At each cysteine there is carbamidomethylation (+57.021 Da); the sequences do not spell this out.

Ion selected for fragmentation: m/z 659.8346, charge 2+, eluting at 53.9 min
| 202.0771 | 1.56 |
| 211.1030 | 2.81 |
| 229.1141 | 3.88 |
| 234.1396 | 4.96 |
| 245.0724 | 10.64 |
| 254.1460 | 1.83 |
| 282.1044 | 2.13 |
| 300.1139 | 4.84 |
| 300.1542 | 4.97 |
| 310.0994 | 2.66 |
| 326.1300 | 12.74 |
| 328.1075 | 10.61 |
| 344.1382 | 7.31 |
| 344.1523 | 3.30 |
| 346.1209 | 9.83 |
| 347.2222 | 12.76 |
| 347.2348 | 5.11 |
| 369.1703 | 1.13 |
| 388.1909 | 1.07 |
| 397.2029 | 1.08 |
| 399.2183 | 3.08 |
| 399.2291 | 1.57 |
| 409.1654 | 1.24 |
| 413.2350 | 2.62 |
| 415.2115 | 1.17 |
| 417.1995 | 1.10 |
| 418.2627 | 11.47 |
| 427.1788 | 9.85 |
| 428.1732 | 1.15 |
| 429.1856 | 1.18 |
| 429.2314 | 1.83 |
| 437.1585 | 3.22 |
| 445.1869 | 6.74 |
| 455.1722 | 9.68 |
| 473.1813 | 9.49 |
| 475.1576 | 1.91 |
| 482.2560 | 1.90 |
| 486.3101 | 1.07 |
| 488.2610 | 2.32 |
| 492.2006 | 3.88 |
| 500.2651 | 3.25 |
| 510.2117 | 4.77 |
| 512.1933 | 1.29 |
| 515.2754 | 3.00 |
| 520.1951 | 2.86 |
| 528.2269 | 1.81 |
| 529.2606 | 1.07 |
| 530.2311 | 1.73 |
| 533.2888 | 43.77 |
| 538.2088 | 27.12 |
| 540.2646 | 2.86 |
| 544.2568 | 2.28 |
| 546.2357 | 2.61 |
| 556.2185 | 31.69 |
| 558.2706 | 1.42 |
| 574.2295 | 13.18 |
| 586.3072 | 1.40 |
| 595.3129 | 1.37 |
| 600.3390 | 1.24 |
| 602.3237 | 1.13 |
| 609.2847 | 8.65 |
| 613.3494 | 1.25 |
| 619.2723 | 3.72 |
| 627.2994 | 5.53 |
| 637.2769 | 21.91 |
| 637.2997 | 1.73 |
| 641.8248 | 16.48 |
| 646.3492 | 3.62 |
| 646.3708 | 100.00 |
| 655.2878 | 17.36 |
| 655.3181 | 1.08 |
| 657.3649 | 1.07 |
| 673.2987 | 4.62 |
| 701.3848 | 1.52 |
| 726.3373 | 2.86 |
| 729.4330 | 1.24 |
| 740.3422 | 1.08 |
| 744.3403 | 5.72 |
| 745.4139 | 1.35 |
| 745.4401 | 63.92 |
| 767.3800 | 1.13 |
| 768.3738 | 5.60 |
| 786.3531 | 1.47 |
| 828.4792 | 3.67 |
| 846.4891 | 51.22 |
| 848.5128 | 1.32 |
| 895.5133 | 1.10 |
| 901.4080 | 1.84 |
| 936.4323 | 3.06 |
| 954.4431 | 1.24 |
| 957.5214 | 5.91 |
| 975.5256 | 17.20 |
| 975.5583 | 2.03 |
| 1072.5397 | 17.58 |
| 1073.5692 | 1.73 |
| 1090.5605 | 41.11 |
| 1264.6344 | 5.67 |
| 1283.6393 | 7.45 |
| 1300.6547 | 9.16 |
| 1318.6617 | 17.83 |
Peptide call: EVDETVLDALSK
ID confidence: near certain
Other candidates: none
Modifications: none; Chemical formula: C56H95N13O23; Theoretical neutral mass: 1317.6664 Da; Share of listed intensity explained: 70%; Bonds covered: 10 of 11; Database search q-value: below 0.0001; Residues the ladder does not order: S11-K12
Fragment assignments:
mz,ion
646.3708,y(6)
745.4401,y(7)
846.4891,y(8)
533.2888,y(5)
1090.5605,y(10)
556.2185,b(5)-H2O
1318.6617,p
1072.5397,y(10)-H2O
655.2878,b(6)-H2O
975.5256,y(9)
574.2295,b(5)
347.2222,y(3)
326.1300,b(3)-H2O
418.2627,y(4)
346.1209,DET internal
455.1722,b(4)-H2O
473.1813,b(4)
344.1382,b(3)
445.1869,a(4)
957.5214,y(9)-H2O
768.3738,b(7)-H2O
300.1542,LDA internal
234.1396,y(2)
673.2987,b(6)
229.1141,b(2)
828.4792,y(8)-H2O
399.2183,VLDA internal
515.2754,y(5)-H2O
211.1030,b(2)-H2O
413.2350,LDAL internal
546.2357,a(5)
488.2610,y(9)(2+)
901.4080,b(8)
429.2314,TVLD internal
586.3072,y(11)-H2O(2+)
595.3129,y(11)(2+)
954.4431,b(9)-H2O

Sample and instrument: Protein digestion was performed with trypsin.